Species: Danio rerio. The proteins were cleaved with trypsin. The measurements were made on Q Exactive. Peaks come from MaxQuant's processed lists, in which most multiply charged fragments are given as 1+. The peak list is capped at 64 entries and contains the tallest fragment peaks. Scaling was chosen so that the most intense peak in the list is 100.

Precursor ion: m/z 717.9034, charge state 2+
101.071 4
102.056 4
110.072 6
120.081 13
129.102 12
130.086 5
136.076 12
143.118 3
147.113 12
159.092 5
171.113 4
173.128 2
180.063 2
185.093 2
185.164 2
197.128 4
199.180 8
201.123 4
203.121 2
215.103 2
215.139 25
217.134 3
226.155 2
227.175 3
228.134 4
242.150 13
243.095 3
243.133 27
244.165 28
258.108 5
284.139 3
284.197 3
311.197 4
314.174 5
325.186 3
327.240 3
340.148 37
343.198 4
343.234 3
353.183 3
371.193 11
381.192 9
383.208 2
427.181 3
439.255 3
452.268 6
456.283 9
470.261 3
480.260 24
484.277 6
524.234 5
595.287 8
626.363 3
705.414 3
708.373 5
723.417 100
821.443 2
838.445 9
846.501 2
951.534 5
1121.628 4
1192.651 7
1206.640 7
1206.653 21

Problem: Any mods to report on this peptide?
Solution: No modification to report.

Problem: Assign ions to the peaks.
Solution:
  147.113 y1 +K
  244.165 y2 +P
  343.234 y3 +V
  626.363 y5 +PW
  723.417 y6 +P
  838.445 y7 +D
  951.534 y8 +I
  1121.628 y10 +GL
  243.133 b2 +LE
  314.174 b3 +A
  371.193 b4 +G
  484.277 b5 +L
  129.102 y1-H2O
  130.086 y1-NH3
  226.155 y2-H2O
  353.183 b4-H2O
  215.139 a2
  343.198 a4
  456.283 a5
  143.118 int(GL-CO)
  171.113 int(GL)
  197.128 int(VP)
  199.180 int(LI-CO)
  227.175 int(LI)
  242.150 int(AGL)
  258.108 int(EAG)
  284.139 int(PW)
  284.197 int(GLI)
  381.192 int(PPW)
  383.208 int(PWV)
  439.255 int(LIDP)
  480.260 int(PPWV)
  102.056 imm E
  159.092 imm W

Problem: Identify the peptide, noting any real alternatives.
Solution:
1. LEAGLIDPPWVPK (prob. 99%)